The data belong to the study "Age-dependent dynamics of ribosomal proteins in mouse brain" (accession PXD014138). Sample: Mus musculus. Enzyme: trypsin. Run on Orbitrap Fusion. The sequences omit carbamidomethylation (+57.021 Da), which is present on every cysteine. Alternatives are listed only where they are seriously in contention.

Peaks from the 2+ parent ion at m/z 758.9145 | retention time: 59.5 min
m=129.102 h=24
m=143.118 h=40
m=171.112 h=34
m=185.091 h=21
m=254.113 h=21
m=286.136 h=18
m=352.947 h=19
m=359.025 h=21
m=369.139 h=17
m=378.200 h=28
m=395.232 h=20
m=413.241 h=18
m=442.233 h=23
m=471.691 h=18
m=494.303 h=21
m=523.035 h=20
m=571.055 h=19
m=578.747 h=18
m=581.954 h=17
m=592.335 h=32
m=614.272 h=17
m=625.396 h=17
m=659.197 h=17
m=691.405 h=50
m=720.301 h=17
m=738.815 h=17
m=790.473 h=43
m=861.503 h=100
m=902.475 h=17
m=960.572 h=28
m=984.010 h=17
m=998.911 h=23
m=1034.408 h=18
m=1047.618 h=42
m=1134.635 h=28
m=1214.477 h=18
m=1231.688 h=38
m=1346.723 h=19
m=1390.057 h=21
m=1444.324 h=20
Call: AVDPSSVAVVTLGSSK, probability 99%
Elemental formula: C65H113N17O24 | Calculated monoisotopic mass: 1515.8144 Da | Bond coverage: 10 of 15 | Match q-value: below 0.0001 | From protein: Nuclear pore membrane glycoprotein 210 (Nup210, Q9QY81)
Annotation:
y1-H2O 129.102
a2 143.118
b2 171.112
internal PS 185.091
b3 286.136
y4 378.200
internal PSSVA 442.233
y6 592.335
y7 691.405
y8 790.473
y9 861.503
y10 960.572
y11 1047.618
y12 1134.635
y13 1231.688
y14 1346.723